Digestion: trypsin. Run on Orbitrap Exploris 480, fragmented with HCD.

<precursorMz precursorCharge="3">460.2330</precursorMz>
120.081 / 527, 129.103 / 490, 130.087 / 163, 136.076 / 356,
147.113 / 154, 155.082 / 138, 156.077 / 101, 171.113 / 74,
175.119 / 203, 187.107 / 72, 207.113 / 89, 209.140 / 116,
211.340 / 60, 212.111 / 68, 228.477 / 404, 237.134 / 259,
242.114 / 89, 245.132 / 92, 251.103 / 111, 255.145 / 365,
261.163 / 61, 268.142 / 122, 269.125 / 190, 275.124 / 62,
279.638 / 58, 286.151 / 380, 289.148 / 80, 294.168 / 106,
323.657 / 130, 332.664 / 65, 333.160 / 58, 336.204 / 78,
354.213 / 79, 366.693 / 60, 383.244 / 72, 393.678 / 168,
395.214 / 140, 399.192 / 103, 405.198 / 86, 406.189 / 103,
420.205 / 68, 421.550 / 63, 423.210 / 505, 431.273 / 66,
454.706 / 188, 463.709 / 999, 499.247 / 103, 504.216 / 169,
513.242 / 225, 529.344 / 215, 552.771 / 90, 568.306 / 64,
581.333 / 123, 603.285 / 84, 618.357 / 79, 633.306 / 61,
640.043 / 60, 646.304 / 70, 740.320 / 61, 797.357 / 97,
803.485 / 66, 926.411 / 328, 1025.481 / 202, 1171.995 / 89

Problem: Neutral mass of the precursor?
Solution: Evaluating 3 × (m/z − 1.00728) gives 1377.677 Da.

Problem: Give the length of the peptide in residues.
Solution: Residue count: 12.

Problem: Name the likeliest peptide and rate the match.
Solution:
* ERHPGSFDVVHV: 0.99

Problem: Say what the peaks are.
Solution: y2+ +HV = 255.145, y3+ +V = 354.213, y5+ +DV = 568.306, b2+ +ER = 286.151, b3+ +H = 423.210, b3++ = 212.111, b5++ +PG = 289.148, b6++ +S = 332.664, b8+ +FD = 926.411, b8++ = 463.709, b9+ +V = 1025.481, b9++ = 513.242, y2-H2O+ = 237.134, y3-H2O+ = 336.204, b2-H2O+ = 268.142, b2-NH3+ = 269.125, b3-H2O+ = 405.198, b6-H2O+ = 646.304, b6-H2O++ = 323.657, b8-H2O++ = 454.706, a3+ = 395.214, int(PG) = 155.082, int(PGS) = 242.114, int(RH) = 294.168, imm(F) = 120.081